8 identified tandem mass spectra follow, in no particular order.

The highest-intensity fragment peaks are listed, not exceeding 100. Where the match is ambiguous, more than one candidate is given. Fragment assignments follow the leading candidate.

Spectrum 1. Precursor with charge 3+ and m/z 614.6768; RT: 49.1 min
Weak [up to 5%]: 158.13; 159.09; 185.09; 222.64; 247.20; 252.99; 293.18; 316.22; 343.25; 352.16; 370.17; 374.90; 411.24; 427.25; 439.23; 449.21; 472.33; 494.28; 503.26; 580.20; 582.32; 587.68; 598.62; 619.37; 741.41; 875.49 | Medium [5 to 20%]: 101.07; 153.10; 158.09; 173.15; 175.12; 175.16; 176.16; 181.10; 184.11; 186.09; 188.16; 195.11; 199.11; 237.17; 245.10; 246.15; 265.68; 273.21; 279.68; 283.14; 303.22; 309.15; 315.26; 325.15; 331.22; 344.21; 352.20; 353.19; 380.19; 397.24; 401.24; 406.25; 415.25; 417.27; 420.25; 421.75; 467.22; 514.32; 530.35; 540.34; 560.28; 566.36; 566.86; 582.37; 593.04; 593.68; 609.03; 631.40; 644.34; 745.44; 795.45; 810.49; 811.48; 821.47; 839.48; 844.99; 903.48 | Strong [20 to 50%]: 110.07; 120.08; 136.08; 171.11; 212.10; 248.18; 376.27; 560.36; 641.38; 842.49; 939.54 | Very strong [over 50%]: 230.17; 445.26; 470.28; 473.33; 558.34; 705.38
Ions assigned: 376.27 -> y1 +K(tmt), 473.33 -> y2 +P, 237.17 -> y2(2+), 560.36 -> y3 +S, 631.40 -> y4 +A, 745.44 -> y5 +N, 842.49 -> y6 +P, 421.75 -> y6(2+), 939.54 -> y7 +P, 470.28 -> y7(2+), 344.21 -> b1 +(tmt)-N, 445.26 -> b2 +T, 558.34 -> b3 +L, 705.38 -> b4 +M(ox), 903.48 -> b6 +PT, 427.25 -> b2-18, 540.34 -> b3-18, 641.38 -> b4-64, 839.48 -> b6-64, 316.22 -> a1, 417.27 -> a2, 530.35 -> a3, 875.49 -> a6, 158.09 -> internal NA-28, 171.11 -> internal PT-28, 181.10 -> internal PT-18, 184.11 -> internal PN-28, 185.09 -> internal SP, 186.09 -> internal NA, 195.11 -> internal PP, 199.11 -> internal PT, 212.10 -> internal PN, 245.10 -> internal M(ox)P, 283.14 -> internal PNA, 309.15 -> internal PPN, 370.17 -> internal PNAS, 380.19 -> internal PPNA, 467.22 -> internal PPNAS, 230.17 -> whole tag
Putative peptide: (tmt)-NTLM(ox)PTPPNASPK(tmt) [high, 99%]
Modified residues: a TMT 6/10/11-plex tag on the N-terminus, oxidation on M4 and a TMT 6/10/11-plex tag on K13 | Backbone bonds with an ion: 11 of 12 | Organism: Mus musculus | Residues whose order the peaks leave open: P5-T6

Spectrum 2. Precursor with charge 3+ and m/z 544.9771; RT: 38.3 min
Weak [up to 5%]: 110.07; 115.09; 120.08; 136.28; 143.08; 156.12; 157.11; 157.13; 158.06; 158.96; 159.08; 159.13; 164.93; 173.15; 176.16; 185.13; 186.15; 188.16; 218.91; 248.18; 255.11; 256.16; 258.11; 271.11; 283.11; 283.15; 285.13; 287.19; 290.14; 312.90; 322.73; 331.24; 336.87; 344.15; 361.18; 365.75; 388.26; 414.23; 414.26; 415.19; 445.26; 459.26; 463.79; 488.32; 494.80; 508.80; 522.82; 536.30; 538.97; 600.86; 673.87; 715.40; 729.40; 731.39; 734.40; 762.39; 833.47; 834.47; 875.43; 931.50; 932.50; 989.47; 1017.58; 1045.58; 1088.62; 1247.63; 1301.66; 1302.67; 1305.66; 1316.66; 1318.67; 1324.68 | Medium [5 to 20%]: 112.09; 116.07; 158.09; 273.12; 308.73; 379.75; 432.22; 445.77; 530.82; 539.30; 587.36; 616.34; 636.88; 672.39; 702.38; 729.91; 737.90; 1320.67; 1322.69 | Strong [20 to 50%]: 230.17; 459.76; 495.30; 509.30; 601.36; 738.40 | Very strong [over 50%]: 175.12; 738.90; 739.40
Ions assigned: 175.12 -> y1 +R, 290.14 -> y2 +D, 361.18 -> y3 +A, 432.22 -> y4 +A, 616.34 -> y6 +AI, 715.40 -> y7 +V, 875.43 -> y8 +C(cam), 989.47 -> y9 +N, 673.87 -> y10(2+) +K(tmt), 287.19 -> b1 +(tmt)-G, 322.73 -> b2(2+) +K(tmt), 379.75 -> b3(2+) +N, 459.76 -> b4(2+) +C(cam), 1017.58 -> b5 +V, 509.30 -> b5(2+), 1088.62 -> b6 +A, 601.36 -> b7(2+) +I, 636.88 -> b8(2+) +A, 672.39 -> b9(2+) +A, 729.91 -> b10(2+) +D, 157.11 -> y1-18, 158.09 -> y1-17, 273.12 -> y2-17, 344.15 -> y3-17, 415.19 -> y4-17, 536.30 -> b6-17(2+), 538.97 -> parent-18(3+), 539.30 -> parent-17(3+), 115.09 -> internal AA-28, 143.08 -> internal AA, 157.13 -> internal AI-28, 185.13 -> internal AI, 256.16 -> internal AIA, 258.11 -> internal AAD, 112.09 -> immonium R-17, 230.17 -> whole tag
Putative peptide: (tmt)-GK(tmt)NC(cam)VAIAADR [high, 99%]
Modified residues: a TMT 6/10/11-plex tag on the N-terminus, a TMT 6/10/11-plex tag on K2 and carbamidomethylation on C4 | Backbone bonds with an ion: 10 of 10 | Organism: Mus musculus | Residues whose order the peaks leave open: none

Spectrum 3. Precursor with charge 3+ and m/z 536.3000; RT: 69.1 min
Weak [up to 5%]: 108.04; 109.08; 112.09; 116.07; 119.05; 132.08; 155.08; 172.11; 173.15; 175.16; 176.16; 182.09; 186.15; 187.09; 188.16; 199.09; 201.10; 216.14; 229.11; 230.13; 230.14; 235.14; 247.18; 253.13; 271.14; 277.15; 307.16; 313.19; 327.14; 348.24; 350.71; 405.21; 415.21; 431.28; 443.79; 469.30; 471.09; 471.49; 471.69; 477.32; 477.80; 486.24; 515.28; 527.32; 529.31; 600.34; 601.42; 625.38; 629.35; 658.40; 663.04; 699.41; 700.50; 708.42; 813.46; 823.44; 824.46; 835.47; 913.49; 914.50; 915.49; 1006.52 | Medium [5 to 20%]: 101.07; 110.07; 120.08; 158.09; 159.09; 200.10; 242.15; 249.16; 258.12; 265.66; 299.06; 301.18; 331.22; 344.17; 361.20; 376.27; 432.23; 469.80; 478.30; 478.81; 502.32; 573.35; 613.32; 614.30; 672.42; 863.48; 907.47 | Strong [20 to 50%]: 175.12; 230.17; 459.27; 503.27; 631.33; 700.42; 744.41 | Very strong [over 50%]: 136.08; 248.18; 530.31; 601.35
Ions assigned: 175.12 -> y1 +R, 361.20 -> y2 +W, 432.23 -> y3 +A, 503.27 -> y4 +A, 631.33 -> y5 +Q, 744.41 -> y6 +L, 907.47 -> y7 +Y, 331.22 -> b1 +(tmt)-T, 459.27 -> b2 +Q, 530.31 -> b3 +A, 601.35 -> b4 +A, 700.42 -> b5 +V, 863.48 -> b6 +Y, 158.09 -> y1-17, 344.17 -> y2-17, 415.21 -> y3-17, 486.24 -> y4-17, 614.30 -> y5-17, 431.28 -> a2, 502.32 -> a3, 573.35 -> a4, 672.42 -> a5, 172.11 -> internal QA-28, 200.10 -> internal QA, 230.13 -> internal AW-28, 242.15 -> internal LQ, 249.16 -> internal YL-28, 258.12 -> internal AW, 271.14 -> internal QAA, 277.15 -> internal YL, 313.19 -> internal LQA, 405.21 -> internal YLQ, 101.07 -> immonium Q, 112.09 -> immonium R-17, 136.08 -> immonium Y, 159.09 -> immonium W, 230.17 -> whole tag
Putative peptide: (tmt)-TQAAVYLQAAWR [high, 99%]
Modified residues: a TMT 6/10/11-plex tag on the N-terminus | Backbone bonds with an ion: 11 of 11 | Organism: Mus musculus | Residues whose order the peaks leave open: none

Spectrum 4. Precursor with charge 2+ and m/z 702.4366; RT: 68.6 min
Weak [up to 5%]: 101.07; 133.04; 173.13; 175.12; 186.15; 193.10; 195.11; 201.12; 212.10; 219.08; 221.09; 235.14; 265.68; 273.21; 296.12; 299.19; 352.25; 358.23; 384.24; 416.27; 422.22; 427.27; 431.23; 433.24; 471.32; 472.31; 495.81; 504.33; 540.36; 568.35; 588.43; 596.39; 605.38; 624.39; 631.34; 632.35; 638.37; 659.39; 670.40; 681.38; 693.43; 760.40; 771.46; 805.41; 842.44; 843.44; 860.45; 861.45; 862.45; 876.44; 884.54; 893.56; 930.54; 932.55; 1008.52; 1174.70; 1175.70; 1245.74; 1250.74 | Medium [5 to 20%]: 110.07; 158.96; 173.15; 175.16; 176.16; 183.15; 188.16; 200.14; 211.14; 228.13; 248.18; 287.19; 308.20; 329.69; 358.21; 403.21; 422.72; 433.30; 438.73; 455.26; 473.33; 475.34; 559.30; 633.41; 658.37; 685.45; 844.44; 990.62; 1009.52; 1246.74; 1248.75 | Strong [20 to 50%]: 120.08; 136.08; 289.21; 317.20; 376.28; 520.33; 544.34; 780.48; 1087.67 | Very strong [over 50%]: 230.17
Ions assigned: 376.28 -> y1 +K(tmt), 433.30 -> y2 +G, 520.33 -> y3 +S, 633.41 -> y4 +L, 780.48 -> y5 +F, 893.56 -> y6 +I, 990.62 -> y7 +P, 495.81 -> y7(2+), 1087.67 -> y8 +P, 544.34 -> y8(2+), 317.20 -> b1 +(tmt)-S, 624.39 -> b4 +PPI, 771.46 -> b5 +F, 884.54 -> b6 +L, 416.27 -> y2-17, 289.21 -> a1, 596.39 -> a4, 693.43 -> parent-18(2+), 308.20 -> internal PPI, 358.21 -> internal PIF, 455.26 -> internal PPIF, 568.35 -> internal PPIFL, 120.08 -> immonium F, 230.17 -> whole tag
Putative peptide: (tmt)-SPPIFLSGK(tmt) [high, 99%]
Modified residues: a TMT 6/10/11-plex tag on the N-terminus and a TMT 6/10/11-plex tag on K9 | Backbone bonds with an ion: 8 of 8 | Organism: Mus musculus | Residues whose order the peaks leave open: none

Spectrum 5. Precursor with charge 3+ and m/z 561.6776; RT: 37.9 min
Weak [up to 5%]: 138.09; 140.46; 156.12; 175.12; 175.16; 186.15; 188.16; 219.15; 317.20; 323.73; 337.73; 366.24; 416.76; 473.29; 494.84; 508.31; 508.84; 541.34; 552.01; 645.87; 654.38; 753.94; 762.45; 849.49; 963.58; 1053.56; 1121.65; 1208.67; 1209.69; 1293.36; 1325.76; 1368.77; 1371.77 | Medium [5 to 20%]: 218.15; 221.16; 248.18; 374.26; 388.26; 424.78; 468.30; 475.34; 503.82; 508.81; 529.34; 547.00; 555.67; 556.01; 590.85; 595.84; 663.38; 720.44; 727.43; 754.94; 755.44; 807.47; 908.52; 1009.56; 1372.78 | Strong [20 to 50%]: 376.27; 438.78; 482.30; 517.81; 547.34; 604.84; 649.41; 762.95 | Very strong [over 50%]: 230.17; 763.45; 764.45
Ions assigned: 376.27 -> y1 +K(tmt), 475.34 -> y2 +V, 649.41 -> y4 +SS, 720.44 -> y5 +A, 807.47 -> y6 +S, 908.52 -> y7 +T, 1009.56 -> y8 +T, 317.20 -> b1 +(tmt)-S, 337.73 -> b2(2+) +K(tmt), 388.26 -> b3(2+) +T, 438.78 -> b4(2+) +T, 963.58 -> b5 +S, 482.30 -> b5(2+), 517.81 -> b6(2+) +A, 1121.65 -> b7 +S, 1208.67 -> b8 +S, 604.84 -> b8(2+), 654.38 -> b9(2+) +V, 473.29 -> b5-18(2+), 508.81 -> b6-18(2+), 595.84 -> b8-18(2+), 555.67 -> parent-18(3+), 230.17 -> whole tag
Putative peptide: (tmt)-SK(tmt)TTSASSVK(tmt) [high, 99%]
Modified residues: a TMT 6/10/11-plex tag on the N-terminus, a TMT 6/10/11-plex tag on K2 and a TMT 6/10/11-plex tag on K10 | Backbone bonds with an ion: 9 of 9 | Organism: Mus musculus | Residues whose order the peaks leave open: none

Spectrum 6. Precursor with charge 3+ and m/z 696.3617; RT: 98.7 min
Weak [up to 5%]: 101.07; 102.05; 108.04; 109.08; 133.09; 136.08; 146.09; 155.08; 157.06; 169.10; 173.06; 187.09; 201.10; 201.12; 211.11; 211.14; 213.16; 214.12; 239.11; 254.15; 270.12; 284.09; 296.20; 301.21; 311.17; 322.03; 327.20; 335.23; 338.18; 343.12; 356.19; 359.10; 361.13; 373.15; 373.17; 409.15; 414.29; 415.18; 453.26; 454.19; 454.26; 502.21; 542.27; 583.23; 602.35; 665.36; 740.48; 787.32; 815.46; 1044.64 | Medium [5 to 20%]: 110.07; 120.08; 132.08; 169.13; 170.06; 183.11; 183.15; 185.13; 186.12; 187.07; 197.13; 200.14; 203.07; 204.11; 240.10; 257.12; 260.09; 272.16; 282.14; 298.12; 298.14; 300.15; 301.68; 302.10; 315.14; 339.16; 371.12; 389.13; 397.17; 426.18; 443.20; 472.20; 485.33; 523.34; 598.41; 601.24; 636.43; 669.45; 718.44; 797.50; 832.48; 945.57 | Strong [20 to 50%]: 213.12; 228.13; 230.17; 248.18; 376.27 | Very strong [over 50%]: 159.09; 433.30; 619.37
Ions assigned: 376.27 -> y1 +K(tmt), 433.30 -> y2 +G, 619.37 -> y3 +W, 718.44 -> y4 +V, 832.48 -> y5 +N, 945.57 -> y6 +L, 1044.64 -> y7 +V, 213.12 -> b2 +(ac)-GL, 300.15 -> b3 +S, 415.18 -> b4 +D, 472.20 -> b5 +G, 601.24 -> b6 +E, 787.32 -> b7 +W, 602.35 -> y3-17, 301.68 -> y3-17(2+), 815.46 -> y5-17, 282.14 -> b3-18, 397.17 -> b4-18, 454.19 -> b5-18, 583.23 -> b6-18, 185.13 -> a2, 272.16 -> a3, 173.06 -> internal DG, 183.11 -> internal LS-18, 186.12 -> internal NV-28, 187.07 -> internal GE, 200.14 -> internal QV-28, 201.12 -> internal LS, 203.07 -> internal SD, 213.16 -> internal VL, 214.12 -> internal NV, 228.13 -> internal QV, 257.12 -> internal QQ, 260.09 -> internal SDG, 284.09 -> internal DGE-18, 302.10 -> internal DGE, 315.14 -> internal WQ, 327.20 -> internal VLN, 356.19 -> internal QQV, 373.15 -> internal GEW, 373.17 -> internal LSDG, 389.13 -> internal SDGE, 443.20 -> internal WQQ, 542.27 -> internal WQQV, 101.07 -> immonium Q, 102.05 -> immonium E, 159.09 -> immonium W, 230.17 -> whole tag
Putative peptide: (ac)-GLSDGEWQQVLNVWGK(tmt) [high, 99%]
Modified residues: acetylation on the N-terminus and a TMT 6/10/11-plex tag on K16 | Backbone bonds with an ion: 13 of 15 | Organism: Equus caballus | Residues whose order the peaks leave open: G1-L2

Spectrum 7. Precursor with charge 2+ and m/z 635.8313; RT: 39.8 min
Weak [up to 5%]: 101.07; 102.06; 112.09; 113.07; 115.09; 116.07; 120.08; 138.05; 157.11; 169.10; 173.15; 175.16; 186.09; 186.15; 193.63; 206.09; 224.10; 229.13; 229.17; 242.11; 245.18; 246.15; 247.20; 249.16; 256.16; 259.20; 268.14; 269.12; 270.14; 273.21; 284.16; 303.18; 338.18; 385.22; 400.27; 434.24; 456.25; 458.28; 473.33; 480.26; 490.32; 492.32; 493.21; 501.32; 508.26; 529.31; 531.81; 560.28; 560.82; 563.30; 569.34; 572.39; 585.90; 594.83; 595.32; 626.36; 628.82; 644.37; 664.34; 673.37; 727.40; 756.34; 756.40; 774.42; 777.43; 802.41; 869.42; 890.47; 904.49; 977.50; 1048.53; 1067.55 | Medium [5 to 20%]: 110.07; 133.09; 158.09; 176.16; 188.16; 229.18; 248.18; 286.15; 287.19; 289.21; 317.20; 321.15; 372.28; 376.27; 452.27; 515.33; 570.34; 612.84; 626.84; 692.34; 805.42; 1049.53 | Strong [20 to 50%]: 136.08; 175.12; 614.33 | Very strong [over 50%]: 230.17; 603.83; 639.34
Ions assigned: 175.12 -> y1 +R, 303.18 -> y2 +Q, 515.33 -> y4 +LV, 644.37 -> y5 +E, 317.20 -> b1 +(tmt)-S, 480.26 -> b2 +Y, 756.34 -> b4 +M(ox)E, 869.42 -> b5 +L, 157.11 -> y1-18, 158.09 -> y1-17, 286.15 -> y2-17, 385.22 -> y3-17, 626.36 -> y5-18, 727.40 -> y6-64, 890.47 -> y7-64, 563.30 -> b3-64, 692.34 -> b4-64, 805.42 -> b5-64, 904.49 -> b6-64, 289.21 -> a1, 452.27 -> a2, 603.83 -> parent-64(2+), 101.07 -> immonium Q, 102.06 -> immonium E, 112.09 -> immonium R-17, 136.08 -> immonium Y, 230.17 -> whole tag
Putative peptide: (tmt)-SYM(ox)ELVQR [high, 99%]
Modified residues: a TMT 6/10/11-plex tag on the N-terminus and oxidation on M3 | Backbone bonds with an ion: 7 of 7 | Organism: Mus musculus | Residues whose order the peaks leave open: none

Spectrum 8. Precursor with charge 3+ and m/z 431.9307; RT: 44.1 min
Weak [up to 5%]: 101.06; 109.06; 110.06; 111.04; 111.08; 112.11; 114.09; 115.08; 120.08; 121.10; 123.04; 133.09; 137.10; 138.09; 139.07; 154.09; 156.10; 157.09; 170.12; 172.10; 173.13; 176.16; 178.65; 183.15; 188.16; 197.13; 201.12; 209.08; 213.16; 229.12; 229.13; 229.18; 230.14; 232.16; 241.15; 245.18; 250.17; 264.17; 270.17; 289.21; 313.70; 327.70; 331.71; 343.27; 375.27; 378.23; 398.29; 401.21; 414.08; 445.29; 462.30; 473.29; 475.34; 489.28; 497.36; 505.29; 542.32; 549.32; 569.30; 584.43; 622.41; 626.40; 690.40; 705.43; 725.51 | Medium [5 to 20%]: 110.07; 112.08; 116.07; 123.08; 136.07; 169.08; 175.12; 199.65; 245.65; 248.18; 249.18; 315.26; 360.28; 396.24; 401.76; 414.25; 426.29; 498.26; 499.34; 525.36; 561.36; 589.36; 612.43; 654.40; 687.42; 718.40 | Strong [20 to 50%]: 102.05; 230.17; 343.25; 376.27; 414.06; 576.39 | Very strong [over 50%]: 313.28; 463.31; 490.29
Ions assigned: 376.27 -> y1 +K(tmt), 463.31 -> y2 +S, 232.16 -> y2(2+), 576.39 -> y3 +L, 705.43 -> y4 +E, 343.25 -> b1 +(tmt)-L, 490.29 -> b2 +M(ox), 589.36 -> b3 +V, 718.40 -> b4 +E, 445.29 -> y2-18, 687.42 -> y4-18, 426.29 -> b2-64, 525.36 -> b3-64, 654.40 -> b4-64, 315.26 -> a1, 561.36 -> a3, 690.40 -> a4, 102.05 -> immonium E, 230.17 -> whole tag
Putative peptide: (tmt)-LM(ox)VELSK(tmt) [high, 99%]
Modified residues: a TMT 6/10/11-plex tag on the N-terminus, oxidation on M2 and a TMT 6/10/11-plex tag on K7 | Backbone bonds with an ion: 6 of 6 | Organism: Mus musculus | Residues whose order the peaks leave open: none

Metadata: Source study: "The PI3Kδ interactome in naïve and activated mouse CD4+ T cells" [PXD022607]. Sample source (organism): Mus musculus. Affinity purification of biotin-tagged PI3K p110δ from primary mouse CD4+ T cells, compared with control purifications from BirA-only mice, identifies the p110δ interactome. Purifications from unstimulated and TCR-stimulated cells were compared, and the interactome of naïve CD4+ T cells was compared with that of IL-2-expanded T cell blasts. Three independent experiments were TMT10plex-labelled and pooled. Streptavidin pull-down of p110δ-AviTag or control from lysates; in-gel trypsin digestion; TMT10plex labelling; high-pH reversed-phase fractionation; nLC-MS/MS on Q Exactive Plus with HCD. The sample: material: CD4+ T cell blasts; extract: streptavidin affinity purification; mixed: p110δ-AviTag vs control pull-down, unstimulated vs TCR-stimulated. The proteins were cleaved with trypsin. Instrument: Q Exactive Plus, HCD.